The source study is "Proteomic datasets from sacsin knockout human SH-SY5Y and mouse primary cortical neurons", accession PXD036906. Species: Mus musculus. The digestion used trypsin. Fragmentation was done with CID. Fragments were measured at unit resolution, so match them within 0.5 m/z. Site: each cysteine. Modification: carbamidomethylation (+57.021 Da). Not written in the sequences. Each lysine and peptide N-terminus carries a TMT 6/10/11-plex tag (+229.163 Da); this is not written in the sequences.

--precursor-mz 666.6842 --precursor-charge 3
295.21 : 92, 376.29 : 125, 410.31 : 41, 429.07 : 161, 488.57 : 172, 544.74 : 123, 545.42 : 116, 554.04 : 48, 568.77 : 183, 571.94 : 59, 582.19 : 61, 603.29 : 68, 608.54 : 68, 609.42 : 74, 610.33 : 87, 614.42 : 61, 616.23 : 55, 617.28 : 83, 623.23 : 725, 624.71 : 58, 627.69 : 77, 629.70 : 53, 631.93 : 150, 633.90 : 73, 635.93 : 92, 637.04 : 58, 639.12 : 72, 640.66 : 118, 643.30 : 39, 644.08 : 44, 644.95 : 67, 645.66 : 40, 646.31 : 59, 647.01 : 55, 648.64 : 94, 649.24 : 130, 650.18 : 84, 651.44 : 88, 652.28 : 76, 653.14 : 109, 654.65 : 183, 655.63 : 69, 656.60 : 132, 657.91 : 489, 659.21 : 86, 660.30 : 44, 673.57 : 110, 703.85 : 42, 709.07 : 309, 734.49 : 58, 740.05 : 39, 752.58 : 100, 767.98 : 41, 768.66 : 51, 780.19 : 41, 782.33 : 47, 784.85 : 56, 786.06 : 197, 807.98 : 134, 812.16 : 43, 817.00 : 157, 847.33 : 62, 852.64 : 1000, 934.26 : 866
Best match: FQSAAIGALQEASEAYL
Certainty: strong, 90%
Alternative assignments: none found
Elemental formula: C87[13C]4H141N20[15N]O29
Calculated mass: 1997.0309 Da
Explained intensity: 40%
Peptide ends: one end was not made by the enzyme
Residues the ladder does not order: F1-A5, I6-A8
Fragment assignments: 295.21 y2 +YL, 582.19 y5 +SEA, 653.14 y6 +A, 782.33 y7 +E, 734.49 b5, 488.57 b8++ +IGA, 544.74 b9++ +L, 673.57 b11++ +QE, 709.07 b12++ +A, 752.58 b13++ +S, 817.00 b14++ +E, 852.64 b15++ +A, 934.26 b16++ +Y, 646.31 b4-NH3, 807.98 b14-H2O++